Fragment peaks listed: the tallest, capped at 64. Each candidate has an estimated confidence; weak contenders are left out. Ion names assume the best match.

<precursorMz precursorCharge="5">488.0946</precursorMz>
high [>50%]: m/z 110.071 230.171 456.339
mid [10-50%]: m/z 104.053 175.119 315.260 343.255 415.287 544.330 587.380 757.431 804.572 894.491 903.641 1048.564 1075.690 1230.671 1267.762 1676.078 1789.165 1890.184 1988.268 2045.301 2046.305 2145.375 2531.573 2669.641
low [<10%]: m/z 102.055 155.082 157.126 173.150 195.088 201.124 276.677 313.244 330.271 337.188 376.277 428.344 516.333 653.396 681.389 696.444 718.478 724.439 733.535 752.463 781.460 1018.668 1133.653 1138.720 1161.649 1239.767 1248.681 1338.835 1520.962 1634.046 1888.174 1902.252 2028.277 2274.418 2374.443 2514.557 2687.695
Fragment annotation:
376.28	y1 +K(+229.16)
733.54	y2 +K(+229.16)
804.57	y3 +A
903.64	y4 +V
1018.67	y5 +D
1075.69	y6 +G
343.26	b1 +(+229.16)-I
757.43	b4 +K(+100.02)GE
894.49	b5 +H
1048.56	b7 +PG
1161.65	b8 +L
1248.68	b9 +S
681.39	b10²⁺ +I
1230.67	b9-H2O
315.26	a1
1133.65	a8
102.06	imm E
110.07	imm H
230.17	whole tag
Candidate sequences:
1) (+229.16)-IK(+100.02)GEHPGLSIGDVAK(+229.16)K(+229.16) (prob. 0.85)
PTMs: a TMT 6/10/11-plex tag on the N-terminus, succinylation on K2, a TMT 6/10/11-plex tag on K15 and a TMT 6/10/11-plex tag on K16; Theoretical neutral mass: 2435.4356 Da; Bonds covered: 12 of 15; Order not shown by the fragments: K2-E4, P6-G7

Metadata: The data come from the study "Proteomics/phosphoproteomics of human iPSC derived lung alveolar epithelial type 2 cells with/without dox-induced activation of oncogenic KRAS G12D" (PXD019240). Sample origin: Homo sapiens. Sample conditions: strain: iPSC line with NKX2-1 GFP and SFTPC tdTomato reporters; material: iPSC-derived alveolar epithelial type 2 cells; genotype: doxycycline-inducible KRAS G12D in AAVS1; extract: whole proteome; tmt mix: doxycycline vs vehicle. Cleaved with trypsin. The measurements were made on Q Exactive HF-X. Peaks come from MaxQuant's processed lists, in which most multiply charged fragments are given as 1+.